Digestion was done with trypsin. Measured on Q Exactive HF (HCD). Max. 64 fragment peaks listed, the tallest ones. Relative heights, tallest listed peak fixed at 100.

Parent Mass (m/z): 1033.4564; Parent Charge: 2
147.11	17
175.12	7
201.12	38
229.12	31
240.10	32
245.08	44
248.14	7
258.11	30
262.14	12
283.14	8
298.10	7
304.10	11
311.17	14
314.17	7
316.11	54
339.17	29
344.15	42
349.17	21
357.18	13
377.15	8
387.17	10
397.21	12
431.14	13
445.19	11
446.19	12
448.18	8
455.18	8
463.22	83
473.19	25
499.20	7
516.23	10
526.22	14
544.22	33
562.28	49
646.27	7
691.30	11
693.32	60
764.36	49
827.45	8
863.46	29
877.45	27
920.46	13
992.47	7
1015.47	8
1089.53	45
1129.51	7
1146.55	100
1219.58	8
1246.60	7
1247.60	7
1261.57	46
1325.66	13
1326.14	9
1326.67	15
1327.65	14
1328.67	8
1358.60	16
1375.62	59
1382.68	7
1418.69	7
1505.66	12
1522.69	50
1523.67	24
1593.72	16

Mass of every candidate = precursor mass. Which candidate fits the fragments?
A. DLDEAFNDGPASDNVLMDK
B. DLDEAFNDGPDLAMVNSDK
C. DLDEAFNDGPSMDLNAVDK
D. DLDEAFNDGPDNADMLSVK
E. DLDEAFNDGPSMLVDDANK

Answer B: DLDEAFNDGPDLAMVNSDK.

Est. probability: 0.99
Peak labels: 1146.55 (y11) | 463.22 (y4) | 693.32 (y6) | 1375.62 (y13) | 316.11 (int(DEA)) | 1522.69 (y14) | 764.36 (y7) | 562.28 (y5) | 1261.57 (y12) | 1089.53 (y10) | 245.08 (int(DE)) | 344.15 (b3) | 201.12 (a2) | 544.22 (b5) | 229.12 (b2) | 877.45 (y8) | 473.19 (b4) | 349.17 (y3) | 147.11 (y1) | 1593.72 (y15) | 1358.60 (y13-NH3) | 526.22 (b5-H2O) | 397.21 (int(PDLA)) | 446.19 (y4-NH3) | 1505.66 (y14-NH3) | 262.14 (y2) | 691.30 (b6) | 445.19 (a4) | 516.23 (a5) | 455.18 (b4-H2O) | 377.15 (int(FND)) | 448.18 (int(AFND)) | 992.47 (y9) | 298.10 (int(DEA-H2O)) | 1129.51 (y11-NH3)